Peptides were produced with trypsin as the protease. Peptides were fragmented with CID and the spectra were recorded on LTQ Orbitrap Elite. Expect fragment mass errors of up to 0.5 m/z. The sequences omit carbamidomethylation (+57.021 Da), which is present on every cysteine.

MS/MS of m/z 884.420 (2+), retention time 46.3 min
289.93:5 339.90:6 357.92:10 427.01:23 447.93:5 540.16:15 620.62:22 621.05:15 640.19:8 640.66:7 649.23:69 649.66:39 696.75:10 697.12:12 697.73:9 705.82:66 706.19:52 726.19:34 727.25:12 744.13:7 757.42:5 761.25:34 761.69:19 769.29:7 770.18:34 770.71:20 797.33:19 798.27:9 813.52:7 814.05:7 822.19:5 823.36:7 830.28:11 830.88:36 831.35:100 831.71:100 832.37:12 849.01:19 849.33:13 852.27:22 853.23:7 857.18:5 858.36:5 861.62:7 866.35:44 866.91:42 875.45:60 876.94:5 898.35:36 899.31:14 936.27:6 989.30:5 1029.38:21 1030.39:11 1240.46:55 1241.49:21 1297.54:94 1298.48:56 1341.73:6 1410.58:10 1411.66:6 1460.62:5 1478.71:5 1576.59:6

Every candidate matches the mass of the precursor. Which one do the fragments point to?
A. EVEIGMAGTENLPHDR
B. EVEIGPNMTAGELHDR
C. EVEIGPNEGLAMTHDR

Answer: B
The b and y ions that match come to 13 for A, 17 for B and 14 for C.

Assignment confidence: 0.99
Identified fragments:
289.93 y2
357.92 b3
427.01 y3
540.16 y4
620.62 y11^2+
640.19 y12-H2O^2+
649.23 y12^2+
696.75 y13-H2O^2+
705.82 y13^2+
726.19 y6
727.25 y6 isotope
770.18 y14^2+
797.33 y7
798.27 y7 isotope
852.27 b8-H2O
875.45 precursor-H2O^2+
898.35 y8
899.31 y8 isotope
1029.38 y9
1030.39 y9 isotope
1240.46 y11
1241.49 y11 isotope
1297.54 y12
1298.48 y12 isotope
1341.73 b13
1410.58 y13
1411.66 y13 isotope
1460.62 b14-H2O
1478.71 b14
1576.59 b15-NH3